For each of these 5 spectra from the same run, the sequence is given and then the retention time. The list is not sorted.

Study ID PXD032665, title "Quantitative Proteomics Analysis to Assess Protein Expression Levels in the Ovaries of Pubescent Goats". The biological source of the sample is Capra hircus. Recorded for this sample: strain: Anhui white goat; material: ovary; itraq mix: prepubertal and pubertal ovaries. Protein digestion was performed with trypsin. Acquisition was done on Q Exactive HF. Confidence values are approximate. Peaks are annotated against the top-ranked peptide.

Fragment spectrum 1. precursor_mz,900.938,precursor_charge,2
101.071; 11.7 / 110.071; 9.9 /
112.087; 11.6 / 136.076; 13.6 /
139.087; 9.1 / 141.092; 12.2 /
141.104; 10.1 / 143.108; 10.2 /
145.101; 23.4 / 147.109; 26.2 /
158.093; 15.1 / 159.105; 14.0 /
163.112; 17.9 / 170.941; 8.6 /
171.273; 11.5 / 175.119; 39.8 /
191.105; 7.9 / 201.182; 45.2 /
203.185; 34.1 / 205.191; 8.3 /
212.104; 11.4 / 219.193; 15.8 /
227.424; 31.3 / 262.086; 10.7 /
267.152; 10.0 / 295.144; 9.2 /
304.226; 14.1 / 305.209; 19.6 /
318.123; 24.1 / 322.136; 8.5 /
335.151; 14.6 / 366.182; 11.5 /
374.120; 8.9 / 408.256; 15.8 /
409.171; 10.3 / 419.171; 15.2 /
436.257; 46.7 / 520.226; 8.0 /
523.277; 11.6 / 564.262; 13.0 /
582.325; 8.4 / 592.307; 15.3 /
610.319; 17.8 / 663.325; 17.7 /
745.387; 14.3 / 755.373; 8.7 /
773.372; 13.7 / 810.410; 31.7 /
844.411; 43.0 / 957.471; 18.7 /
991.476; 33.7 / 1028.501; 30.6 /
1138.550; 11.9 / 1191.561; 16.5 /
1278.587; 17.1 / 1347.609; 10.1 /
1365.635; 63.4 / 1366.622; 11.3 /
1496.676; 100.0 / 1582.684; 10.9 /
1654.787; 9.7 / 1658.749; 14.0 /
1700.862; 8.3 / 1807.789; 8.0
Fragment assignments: 175.119: y1 +R, 335.151: y2 +C[Carbamidomethyl], 564.262: y4 +QT, 663.325: y5 +V, 957.471: y7 +FF, 1028.501: y8 +A, 1191.561: y9 +Y, 1278.587: y10 +S, 1365.635: y11 +S, 436.257: b1 +[iTRAQ8plex]-M, 523.277: b2 +S, 610.319: b3 +S, 773.372: b4 +Y, 844.411: b5 +A, 991.476: b6 +F, 1138.550: b7 +F, 158.093: y1-NH3, 318.123: y2-NH3, 419.171: y3-NH3, 1347.609: y11-H2O, 592.307: b3-H2O, 755.373: b4-H2O, 408.256: a1, 582.325: a3, 745.387: a4, 262.086: int. TC[Carbamidomethyl], 295.144: int. FF, 366.182: int. AFF, 409.171: int. SSYA, 101.071: immonium Q, 112.087: immonium R-NH3, 136.076: immonium Y
Candidate sequences:
1) [iTRAQ8plex]-MSSYAFFVQTC[Carbamidomethyl]R (confidence 0.99)
Elution time: 48.7 minutes

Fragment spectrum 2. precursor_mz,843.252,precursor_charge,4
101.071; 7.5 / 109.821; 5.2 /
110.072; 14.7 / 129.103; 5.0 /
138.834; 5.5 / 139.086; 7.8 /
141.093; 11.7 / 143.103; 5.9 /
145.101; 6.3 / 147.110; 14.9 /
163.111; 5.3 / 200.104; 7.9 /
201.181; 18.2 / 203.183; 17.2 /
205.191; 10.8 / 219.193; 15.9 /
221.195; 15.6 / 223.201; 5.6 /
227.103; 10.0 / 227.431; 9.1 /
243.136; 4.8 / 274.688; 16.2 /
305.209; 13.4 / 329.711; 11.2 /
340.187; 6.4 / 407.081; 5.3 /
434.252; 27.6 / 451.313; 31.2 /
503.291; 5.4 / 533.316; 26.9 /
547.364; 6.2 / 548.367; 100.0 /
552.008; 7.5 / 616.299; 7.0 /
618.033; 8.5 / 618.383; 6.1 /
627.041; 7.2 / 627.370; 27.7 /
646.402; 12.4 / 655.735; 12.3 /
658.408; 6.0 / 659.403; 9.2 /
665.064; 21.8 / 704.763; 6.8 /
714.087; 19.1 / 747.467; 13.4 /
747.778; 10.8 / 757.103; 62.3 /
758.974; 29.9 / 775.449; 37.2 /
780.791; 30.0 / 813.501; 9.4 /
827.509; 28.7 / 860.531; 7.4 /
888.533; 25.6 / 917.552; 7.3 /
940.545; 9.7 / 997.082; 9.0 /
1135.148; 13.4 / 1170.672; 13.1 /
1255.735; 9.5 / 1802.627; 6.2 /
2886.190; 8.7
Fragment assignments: 451.313: y1 +K[iTRAQ8plex], 548.367: y2 +P, 274.688: y2++, 747.467: y4 +AQ, 860.531: y5 +I, 917.552: y6 +G, 434.252: b1 +[iTRAQ8plex]-E, 533.316: b2 +V, 646.402: b3 +I, 775.449: b4 +E, 888.533: b5 +L, 758.974: b8++ +PVK[iTRAQ8plex], 827.509: b9++ +H, 552.008: b9+++, 940.545: b11++ +PE, 627.370: b11+++, 997.082: b12++ +L, 665.064: b12+++, 714.087: b13+++ +F, 1135.148: b14++ +E, 757.103: b14+++, 1170.672: b15++ +A, 780.791: b15+++, 1255.735: b17++ +LG, 659.403: y3-NH3, 227.103: int. PE, 340.187: int. ELP, 101.071: immonium Q, 110.072: immonium H, 305.209: whole tag
Candidate sequences:
1) [iTRAQ8plex]-EVIELPVK[iTRAQ8plex]HPELFEALGIAQPK[iTRAQ8plex] (confidence 0.99)
Elution time: 54.5 minutes

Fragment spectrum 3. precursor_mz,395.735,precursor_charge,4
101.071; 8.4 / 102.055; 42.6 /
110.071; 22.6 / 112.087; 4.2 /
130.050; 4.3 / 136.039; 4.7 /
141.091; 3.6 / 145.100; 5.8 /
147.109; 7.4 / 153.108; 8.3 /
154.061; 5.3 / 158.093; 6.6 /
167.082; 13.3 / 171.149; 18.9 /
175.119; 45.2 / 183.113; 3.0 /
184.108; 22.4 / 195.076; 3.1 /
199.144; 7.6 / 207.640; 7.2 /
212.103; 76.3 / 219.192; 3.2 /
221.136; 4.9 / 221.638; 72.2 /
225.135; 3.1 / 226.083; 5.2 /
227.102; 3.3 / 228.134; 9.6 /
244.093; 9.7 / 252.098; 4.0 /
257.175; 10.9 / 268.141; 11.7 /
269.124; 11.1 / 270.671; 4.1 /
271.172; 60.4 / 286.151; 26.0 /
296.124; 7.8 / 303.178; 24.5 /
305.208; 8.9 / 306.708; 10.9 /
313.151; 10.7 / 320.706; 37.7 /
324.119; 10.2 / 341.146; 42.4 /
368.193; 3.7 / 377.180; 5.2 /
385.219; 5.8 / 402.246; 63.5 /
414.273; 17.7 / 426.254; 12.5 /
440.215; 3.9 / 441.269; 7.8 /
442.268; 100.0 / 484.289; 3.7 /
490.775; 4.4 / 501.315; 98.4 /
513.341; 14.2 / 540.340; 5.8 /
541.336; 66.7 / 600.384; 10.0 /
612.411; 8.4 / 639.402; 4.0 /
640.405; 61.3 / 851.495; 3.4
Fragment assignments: 175.119: y1 +R, 303.178: y2 +Q, 402.246: y3 +V, 501.315: y4 +V, 600.384: y5 +V, 442.268: b1 +[iTRAQ8plex]-H, 221.638: b1++, 541.336: b2 +V, 271.172: b2++, 640.405: b3 +V, 320.706: b3++, 851.495: b5 +PN, 426.254: b5++, 490.775: b6++ +E, 158.093: y1-NH3, 286.151: y2-NH3, 385.219: y3-NH3, 484.289: y4-NH3, 414.273: a1, 513.341: a2, 612.411: a3, 171.149: int. VV-CO, 184.108: int. PN-CO, 199.144: int. VV, 212.103: int. PN, 226.083: int. NE-H2O, 228.134: int. VQ, 244.093: int. NE, 341.146: int. PNE, 440.215: int. VPNE, 101.071: immonium Q, 102.055: immonium E, 110.071: immonium H, 112.087: immonium R-NH3, 305.208: whole tag
Candidate sequences:
1) [iTRAQ8plex]-HVVPNEVVVQR (confidence 0.99)
Elution time: 30.3 minutes

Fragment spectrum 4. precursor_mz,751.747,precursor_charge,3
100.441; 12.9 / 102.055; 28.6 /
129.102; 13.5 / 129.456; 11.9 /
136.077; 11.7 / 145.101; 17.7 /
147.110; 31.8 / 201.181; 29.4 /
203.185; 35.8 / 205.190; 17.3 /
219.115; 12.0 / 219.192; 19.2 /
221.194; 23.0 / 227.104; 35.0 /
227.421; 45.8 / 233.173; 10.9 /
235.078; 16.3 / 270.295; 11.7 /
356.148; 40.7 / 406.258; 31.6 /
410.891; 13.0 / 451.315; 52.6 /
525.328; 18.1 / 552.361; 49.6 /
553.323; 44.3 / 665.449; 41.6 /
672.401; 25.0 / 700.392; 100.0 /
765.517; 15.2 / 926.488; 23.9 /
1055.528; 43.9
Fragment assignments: 451.315: y1 +K[iTRAQ8plex], 552.361: y2 +T, 665.449: y3 +L, 406.258: b1 +[iTRAQ8plex]-T, 553.323: b2 +F, 700.392: b3 +F, 926.488: b5 +PE, 1055.528: b6 +E, 525.328: a2, 672.401: a3, 102.055: immonium E
Candidate sequences:
1) [iTRAQ8plex]-TFFPEEISSM[Oxidation]VLTK[iTRAQ8plex] (confidence 0.99)
Elution time: 53.3 minutes

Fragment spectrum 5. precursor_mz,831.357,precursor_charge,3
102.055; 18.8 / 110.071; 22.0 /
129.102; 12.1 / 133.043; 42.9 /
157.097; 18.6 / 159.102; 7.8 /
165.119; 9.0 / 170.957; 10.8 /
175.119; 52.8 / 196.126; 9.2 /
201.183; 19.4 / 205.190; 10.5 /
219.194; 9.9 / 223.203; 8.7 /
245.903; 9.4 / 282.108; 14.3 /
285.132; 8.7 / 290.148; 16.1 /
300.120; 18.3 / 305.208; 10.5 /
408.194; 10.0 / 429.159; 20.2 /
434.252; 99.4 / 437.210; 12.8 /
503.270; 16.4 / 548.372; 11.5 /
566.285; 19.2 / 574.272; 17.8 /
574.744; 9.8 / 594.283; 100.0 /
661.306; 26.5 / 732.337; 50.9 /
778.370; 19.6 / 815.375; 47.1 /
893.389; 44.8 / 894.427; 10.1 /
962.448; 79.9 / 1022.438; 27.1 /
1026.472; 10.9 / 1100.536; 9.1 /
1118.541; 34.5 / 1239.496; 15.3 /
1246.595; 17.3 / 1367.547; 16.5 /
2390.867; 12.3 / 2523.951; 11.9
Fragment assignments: 175.119: y1 +R, 290.148: y2 +D, 437.210: y3 +F, 574.272: y4 +H, 661.306: y5 +S, 732.337: y6 +A, 434.252: b1 +[iTRAQ8plex]-E, 594.283: b2 +C[Carbamidomethyl], 778.370: b4 +PS, 893.389: b5 +D, 1022.438: b6 +E, 1239.496: b8 +C[Carbamidomethyl]G, 1367.547: b10 +AG, 815.375: y7-CH4SO, 962.448: y8-CH4SO, 1118.541: y10-CH4SO, 1246.595: y12-CH4SO, 566.285: a2, 129.102: int. GV-CO, 157.097: int. GV, 282.108: int. PSD-H2O, 285.132: int. HF, 300.120: int. PSD, 429.159: int. PSDE, 102.055: immonium E, 110.071: immonium H, 133.043: immonium C(cam)
Candidate sequences:
1) [iTRAQ8plex]-EC[Carbamidomethyl]PSDEC[Carbamidomethyl]GAGVFM[Oxidation]ASHFDR (confidence 0.99)
Elution time: 35.1 minutes